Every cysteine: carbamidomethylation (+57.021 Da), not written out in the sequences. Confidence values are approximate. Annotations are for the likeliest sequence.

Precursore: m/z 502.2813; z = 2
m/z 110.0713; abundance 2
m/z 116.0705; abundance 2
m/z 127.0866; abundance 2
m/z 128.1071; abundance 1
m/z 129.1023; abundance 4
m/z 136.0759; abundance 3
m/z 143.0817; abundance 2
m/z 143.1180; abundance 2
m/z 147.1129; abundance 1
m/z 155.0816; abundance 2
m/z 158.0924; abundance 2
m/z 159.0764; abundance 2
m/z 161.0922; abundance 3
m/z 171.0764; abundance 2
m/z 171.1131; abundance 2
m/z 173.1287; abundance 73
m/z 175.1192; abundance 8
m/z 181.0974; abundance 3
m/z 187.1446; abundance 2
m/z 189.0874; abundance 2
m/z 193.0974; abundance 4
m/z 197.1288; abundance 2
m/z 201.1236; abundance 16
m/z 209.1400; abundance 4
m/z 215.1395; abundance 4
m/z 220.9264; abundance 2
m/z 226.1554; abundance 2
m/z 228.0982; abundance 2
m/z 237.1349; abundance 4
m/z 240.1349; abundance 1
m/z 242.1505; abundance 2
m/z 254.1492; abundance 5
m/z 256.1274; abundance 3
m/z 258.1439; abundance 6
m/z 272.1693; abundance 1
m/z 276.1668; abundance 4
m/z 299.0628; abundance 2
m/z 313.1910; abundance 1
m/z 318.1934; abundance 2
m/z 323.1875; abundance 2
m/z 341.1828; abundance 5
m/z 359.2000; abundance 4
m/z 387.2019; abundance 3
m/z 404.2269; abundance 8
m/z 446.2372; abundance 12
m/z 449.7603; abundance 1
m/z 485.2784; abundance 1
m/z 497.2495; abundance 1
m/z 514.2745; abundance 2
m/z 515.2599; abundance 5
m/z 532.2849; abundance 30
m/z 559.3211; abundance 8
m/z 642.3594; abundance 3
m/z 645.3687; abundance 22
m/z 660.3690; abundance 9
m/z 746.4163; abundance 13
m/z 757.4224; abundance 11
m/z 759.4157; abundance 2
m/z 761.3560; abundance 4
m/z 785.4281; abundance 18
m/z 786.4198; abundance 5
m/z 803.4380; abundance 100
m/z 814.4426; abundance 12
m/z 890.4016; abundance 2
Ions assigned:
- 175.1192: y1 +R
- 276.1668: y2 +T
- 404.2269: y3 +Q
- 532.2849: y4 +Q
- 645.3687: y5 +I
- 323.1875: y5^2
- 746.4163: y6 +T
- 803.4380: y7 +G
- 201.1236: b2 +SL
- 258.1439: b3 +G
- 158.0924: y1-17
- 387.2019: y3-17
- 514.2745: y4-18
- 515.2599: y4-17
- 785.4281: y7-18
- 449.7603: y8-18^2
- 240.1349: b3-18
- 341.1828: b4-18
- 173.1287: a2
- 143.1180: int LG-28
- 159.0764: int GT
- 171.1131: int LG
- 187.1446: int TI-28
- 197.1288: int TI-18
- 215.1395: int TI
- 242.1505: int IQ
Suggested sequence: SLGTIQQTR, probability 99%
Molecular formula: C41H74N14O15 | Theoretical neutral mass: 1002.5458 Da | Error: +2.2 ppm | Matched intensity: 71% | Bond coverage: 7 of 8 | Protein match: HEAT repeat-containing protein 1 (Heatr1, G3X9B1) | Protein positions: 1173-1181 | Organism: Mus musculus | Observed mass: 1002.548 Da

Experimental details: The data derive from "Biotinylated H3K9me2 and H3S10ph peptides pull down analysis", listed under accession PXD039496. organism=Mus musculus. Sample details: strain: EGFP-SSC cell line; material: spermatogonial stem cell lysate; treatment: H3S10ph peptide bait; time: 48 h differentiation co-culture; extract: biotin-streptavidin peptide pull-down, on-bead digest. The enzyme used for digestion was trypsin. Run on Orbitrap Fusion Lumos. Fragment peaks have been charge-reduced to 1+ wherever their charge could be determined.